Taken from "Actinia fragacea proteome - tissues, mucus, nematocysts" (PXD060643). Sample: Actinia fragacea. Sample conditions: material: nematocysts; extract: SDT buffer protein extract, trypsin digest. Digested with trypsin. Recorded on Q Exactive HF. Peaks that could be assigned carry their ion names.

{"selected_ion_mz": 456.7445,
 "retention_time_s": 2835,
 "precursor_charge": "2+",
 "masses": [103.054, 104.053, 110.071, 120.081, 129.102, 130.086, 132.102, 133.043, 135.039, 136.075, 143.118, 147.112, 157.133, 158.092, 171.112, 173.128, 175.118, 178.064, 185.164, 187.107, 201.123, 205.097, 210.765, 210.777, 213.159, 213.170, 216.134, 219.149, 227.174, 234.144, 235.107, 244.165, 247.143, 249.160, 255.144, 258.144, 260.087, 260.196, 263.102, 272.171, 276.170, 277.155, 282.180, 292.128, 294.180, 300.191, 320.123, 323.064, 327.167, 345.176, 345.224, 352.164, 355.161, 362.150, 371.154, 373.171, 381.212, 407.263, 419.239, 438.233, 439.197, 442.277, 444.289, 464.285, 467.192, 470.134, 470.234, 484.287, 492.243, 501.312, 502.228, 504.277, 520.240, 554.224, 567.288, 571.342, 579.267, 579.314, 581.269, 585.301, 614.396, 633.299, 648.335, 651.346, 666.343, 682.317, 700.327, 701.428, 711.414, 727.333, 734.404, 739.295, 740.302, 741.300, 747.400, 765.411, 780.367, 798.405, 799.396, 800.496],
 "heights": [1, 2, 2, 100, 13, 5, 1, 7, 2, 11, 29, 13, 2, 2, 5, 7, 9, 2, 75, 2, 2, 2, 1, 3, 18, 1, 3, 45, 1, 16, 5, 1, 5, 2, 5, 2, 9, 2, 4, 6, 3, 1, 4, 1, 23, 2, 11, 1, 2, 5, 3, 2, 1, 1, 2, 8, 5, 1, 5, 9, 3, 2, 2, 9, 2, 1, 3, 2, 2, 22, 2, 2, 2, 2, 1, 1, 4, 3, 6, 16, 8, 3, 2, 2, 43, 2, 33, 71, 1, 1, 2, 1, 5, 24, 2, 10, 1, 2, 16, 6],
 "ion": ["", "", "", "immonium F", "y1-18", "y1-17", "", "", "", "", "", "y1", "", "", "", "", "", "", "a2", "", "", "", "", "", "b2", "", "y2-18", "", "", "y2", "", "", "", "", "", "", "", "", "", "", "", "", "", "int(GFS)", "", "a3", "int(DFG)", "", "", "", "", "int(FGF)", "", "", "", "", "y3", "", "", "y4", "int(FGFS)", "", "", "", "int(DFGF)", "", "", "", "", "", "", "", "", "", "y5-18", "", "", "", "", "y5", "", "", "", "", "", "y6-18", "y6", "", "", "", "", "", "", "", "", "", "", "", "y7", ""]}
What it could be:
#1 IVDFGFSK - 0.99
Modifications: none | Molecular formula: C44H65N9O12 | Precursor error: -0.9 ppm | Share of listed intensity explained: 42% | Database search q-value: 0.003 | From protein: Ribosomal protein S6 kinase (LOC116305820, A0A6P8IWA5) | Neutral mass: 911.474 Da
Further peaks fit a co-eluting peptide: FVSDGLFK [z=2] - b2 247.143, y2 294.180, y3 407.263, y4 464.285, y5 579.314, y6 666.343, y7 765.411